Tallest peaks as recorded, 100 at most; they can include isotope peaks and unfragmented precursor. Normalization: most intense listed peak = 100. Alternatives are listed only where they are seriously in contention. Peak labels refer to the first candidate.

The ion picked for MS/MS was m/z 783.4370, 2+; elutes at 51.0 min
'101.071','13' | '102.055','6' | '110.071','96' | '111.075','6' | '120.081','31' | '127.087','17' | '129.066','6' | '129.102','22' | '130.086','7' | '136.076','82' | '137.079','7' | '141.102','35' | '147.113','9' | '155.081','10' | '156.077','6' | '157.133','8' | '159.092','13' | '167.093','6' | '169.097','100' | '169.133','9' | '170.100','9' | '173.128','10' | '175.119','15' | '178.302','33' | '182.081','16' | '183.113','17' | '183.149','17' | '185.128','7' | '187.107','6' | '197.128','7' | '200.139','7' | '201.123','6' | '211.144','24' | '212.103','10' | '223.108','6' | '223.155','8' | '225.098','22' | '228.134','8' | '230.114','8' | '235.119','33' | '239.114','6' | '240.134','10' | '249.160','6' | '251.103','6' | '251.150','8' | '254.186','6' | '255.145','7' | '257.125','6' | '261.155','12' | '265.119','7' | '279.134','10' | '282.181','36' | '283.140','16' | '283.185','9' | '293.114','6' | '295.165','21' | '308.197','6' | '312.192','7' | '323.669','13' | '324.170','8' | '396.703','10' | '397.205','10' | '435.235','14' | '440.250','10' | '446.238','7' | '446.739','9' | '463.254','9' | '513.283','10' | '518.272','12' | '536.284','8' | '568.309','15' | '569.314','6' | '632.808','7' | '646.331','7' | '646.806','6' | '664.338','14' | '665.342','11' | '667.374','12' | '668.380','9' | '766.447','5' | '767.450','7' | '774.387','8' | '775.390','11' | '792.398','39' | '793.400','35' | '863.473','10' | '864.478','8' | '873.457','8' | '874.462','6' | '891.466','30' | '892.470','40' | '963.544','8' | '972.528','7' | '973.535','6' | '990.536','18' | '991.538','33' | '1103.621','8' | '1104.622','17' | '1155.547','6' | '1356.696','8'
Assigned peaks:
y1: 182.081
y2: 295.165
y4: 463.254
b2: 225.098
b4: 435.235
b5: 536.284
b6: 664.338
b7: 792.398
b7²⁺: 396.703
b8: 891.466
b8²⁺: 446.238
b9: 990.536
b10: 1103.621
b5-H2O: 518.272
b6-H2O: 646.331
b7-H2O: 774.387
b8-H2O: 873.457
b9-H2O: 972.528
a8: 863.473
int(LPA): 282.181
int(PLT): 312.192
int(PLTQ): 440.250
int(PLTQQ): 568.309
int(PLTQQV): 667.374
imm(Q): 101.071
imm(H): 110.071
imm(Y): 136.076
imm(H)+i: 111.075
imm(Y)+i: 137.079
int(LPA)+i: 283.185
b7²⁺+i: 397.205
int(PLTQQ)+i: 569.314
b6+i: 665.342
int(PLTQQV)+i: 668.380
b7+i: 793.400
a8+i: 864.478
b8-H2O+i: 874.462
b9-H2O+i: 973.535
Best match: HSPLTQQVVLPAIY (99%)
Mods: none; Elemental formula: C73H116N18O20; Monoisotopic mass: 1564.8613 Da; Bonds covered: 10 of 13; Protein match: Cryptocyanin (O3P69_003807, A0AAW0UFM7); Location: 165-178; Species: Scylla paramamosain; Neutral mass: 1564.859 Da; Cleavage: one end was not made by the enzyme; Residues whose order the peaks leave open: H1-S2, P3-L4, P11-A12

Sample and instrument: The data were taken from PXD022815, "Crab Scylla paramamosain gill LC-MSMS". The biological material was derived from Scylla paramamosain. Protease for the digest: trypsin. Acquisition details: instrument Orbitrap Fusion Lumos, fragmentation HCD.